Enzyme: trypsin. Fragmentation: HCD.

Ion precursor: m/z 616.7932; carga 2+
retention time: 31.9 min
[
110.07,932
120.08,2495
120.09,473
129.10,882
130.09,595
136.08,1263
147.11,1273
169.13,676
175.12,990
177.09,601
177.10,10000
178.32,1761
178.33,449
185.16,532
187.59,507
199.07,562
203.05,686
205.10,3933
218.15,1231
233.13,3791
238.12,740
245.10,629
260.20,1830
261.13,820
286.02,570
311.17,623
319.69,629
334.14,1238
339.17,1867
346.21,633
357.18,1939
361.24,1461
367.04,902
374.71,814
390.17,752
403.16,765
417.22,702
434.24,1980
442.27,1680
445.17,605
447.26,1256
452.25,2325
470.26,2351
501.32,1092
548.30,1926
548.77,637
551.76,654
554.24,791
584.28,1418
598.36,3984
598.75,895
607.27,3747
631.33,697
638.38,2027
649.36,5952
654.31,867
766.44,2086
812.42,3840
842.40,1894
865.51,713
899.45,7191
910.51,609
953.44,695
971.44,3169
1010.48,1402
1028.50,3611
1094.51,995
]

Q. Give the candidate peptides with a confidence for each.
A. GFESYTTTQAK, 0.99

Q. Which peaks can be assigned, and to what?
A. a2 at 177.10, y8 at 899.45, y6 at 649.36, b2 at 205.10, y7 at 812.42, y9 at 1028.50, imm(F) at 120.08, y5 at 548.30, y9-H2O at 1010.48, y1 at 147.11, imm(Y) at 136.08, y4 at 447.26, b3 at 334.14, y2 at 218.15, y1-H2O at 129.10, b4-H2O at 403.16, y3 at 346.21, y1-NH3 at 130.09

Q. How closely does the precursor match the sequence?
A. theoretical_mz=616.7933; error=-0.2 ppm.

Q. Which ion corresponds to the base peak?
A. The peak at m/z 177.10 is the ion a2, which here means the first 2 residues (GF), charge 1+, minus CO.